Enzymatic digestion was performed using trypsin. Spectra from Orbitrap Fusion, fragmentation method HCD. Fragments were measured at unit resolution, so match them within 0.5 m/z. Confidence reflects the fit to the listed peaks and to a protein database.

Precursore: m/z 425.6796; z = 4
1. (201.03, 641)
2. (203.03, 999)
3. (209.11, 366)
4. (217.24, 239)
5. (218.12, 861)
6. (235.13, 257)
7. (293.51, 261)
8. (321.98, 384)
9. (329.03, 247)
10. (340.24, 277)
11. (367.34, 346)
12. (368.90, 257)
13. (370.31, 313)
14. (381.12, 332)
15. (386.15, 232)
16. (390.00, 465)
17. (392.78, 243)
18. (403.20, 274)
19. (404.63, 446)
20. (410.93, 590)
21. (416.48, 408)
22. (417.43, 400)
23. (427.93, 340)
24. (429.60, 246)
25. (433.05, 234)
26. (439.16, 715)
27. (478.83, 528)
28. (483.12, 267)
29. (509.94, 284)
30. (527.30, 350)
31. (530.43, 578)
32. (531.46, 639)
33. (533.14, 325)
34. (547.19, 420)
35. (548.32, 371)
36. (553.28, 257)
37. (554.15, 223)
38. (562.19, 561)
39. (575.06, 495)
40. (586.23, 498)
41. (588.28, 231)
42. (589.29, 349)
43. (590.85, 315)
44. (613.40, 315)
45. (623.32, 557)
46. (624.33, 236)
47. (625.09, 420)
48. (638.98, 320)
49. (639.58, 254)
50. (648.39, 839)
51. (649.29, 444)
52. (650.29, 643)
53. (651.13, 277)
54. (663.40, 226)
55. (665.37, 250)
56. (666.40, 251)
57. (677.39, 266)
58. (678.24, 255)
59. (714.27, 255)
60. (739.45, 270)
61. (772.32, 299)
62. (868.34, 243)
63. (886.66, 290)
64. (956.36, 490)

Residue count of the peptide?
The peptide has 16 residues.

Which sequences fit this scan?
SSMVSDHANEDHGDAK
ID confidence: confident, 99%

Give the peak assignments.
[(218.12, "y2"), (386.15, "y7(2+)"), (390.00, "y4"), (478.83, "y9(2+)"), (527.30, "y5"), (547.19, "y10(2+)"), (648.39, "y12(2+)"), (868.34, "y8-NH3"), (956.36, "y9")]